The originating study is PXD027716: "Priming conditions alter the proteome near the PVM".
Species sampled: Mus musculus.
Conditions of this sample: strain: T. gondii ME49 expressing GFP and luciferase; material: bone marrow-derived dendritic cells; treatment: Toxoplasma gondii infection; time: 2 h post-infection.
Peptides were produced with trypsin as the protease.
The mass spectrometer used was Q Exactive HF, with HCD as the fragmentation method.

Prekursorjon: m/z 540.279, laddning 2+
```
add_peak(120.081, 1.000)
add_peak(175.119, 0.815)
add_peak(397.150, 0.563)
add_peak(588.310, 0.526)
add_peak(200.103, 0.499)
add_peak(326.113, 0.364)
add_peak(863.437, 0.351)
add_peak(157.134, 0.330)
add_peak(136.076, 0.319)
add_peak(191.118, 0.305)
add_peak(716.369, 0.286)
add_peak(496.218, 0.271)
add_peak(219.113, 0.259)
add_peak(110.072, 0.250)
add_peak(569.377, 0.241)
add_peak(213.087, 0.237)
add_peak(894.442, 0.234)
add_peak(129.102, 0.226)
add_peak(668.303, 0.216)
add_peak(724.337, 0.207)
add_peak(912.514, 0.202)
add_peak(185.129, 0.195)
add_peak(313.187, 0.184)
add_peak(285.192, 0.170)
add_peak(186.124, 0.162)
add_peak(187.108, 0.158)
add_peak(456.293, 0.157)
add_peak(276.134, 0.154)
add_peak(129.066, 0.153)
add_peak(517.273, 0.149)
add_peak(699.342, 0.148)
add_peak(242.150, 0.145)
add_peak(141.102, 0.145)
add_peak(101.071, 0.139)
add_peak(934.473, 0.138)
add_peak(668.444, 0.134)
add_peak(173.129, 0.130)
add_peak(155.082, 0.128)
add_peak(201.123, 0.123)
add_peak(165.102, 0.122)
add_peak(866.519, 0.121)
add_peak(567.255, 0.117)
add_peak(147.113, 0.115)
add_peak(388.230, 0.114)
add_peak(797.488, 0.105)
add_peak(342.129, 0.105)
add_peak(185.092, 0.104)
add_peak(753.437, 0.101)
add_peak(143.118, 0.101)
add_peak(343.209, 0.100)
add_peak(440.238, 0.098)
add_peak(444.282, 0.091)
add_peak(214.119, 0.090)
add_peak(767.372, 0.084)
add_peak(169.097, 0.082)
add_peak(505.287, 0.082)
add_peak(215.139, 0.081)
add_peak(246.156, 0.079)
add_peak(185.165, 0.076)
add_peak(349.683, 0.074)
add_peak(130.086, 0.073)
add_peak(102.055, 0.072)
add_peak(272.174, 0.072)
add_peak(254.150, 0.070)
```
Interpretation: GAALVTAVAC(+47.98)R
Certainty: probable, 90%
Elemental formula: C43H78N14O16S
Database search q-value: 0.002
Stretches of unproven order: G1-A2
Peak annotations: 175.119 = y1; 326.113 = y2; 397.150 = y3; 496.218 = y4; 567.255 = y5; 668.303 = y6; 767.372 = y7; 129.066 = b2; 200.103 = b3; 313.187 = b4; 863.437 = y8-NH3; 934.473 = y9-NH3; 101.071 = a2; 285.192 = a4; 242.150 = int(AVA)